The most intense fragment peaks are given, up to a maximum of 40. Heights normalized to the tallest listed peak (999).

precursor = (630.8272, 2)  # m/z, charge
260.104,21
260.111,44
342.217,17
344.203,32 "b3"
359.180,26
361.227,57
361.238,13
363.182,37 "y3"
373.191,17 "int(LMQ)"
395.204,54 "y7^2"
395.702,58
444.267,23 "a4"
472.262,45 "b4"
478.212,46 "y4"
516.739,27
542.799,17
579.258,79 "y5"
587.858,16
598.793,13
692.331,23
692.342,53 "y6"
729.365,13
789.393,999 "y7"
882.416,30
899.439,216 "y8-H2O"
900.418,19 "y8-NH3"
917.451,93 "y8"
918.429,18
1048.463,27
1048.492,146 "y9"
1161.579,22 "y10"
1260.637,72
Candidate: VLMQPLTDMGR (prob. 99%)
Mods: none
Elemental formula: C53H93N15O16S2
Monoisotopic mass: 1259.6366 Da
Precursor error: +2.6 ppm
Backbone bonds with an ion: 8 of 10
Measured neutral mass: 1259.640 Da
Order not fixed by the main ion series: M9-R11

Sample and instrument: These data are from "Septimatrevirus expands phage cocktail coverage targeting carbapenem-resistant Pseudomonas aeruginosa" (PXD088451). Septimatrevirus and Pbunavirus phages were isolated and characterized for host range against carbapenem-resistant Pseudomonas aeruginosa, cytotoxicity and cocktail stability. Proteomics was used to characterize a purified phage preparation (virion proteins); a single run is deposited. Digestion enzyme: trypsin. Instrument of acquisition: timsTOF HT.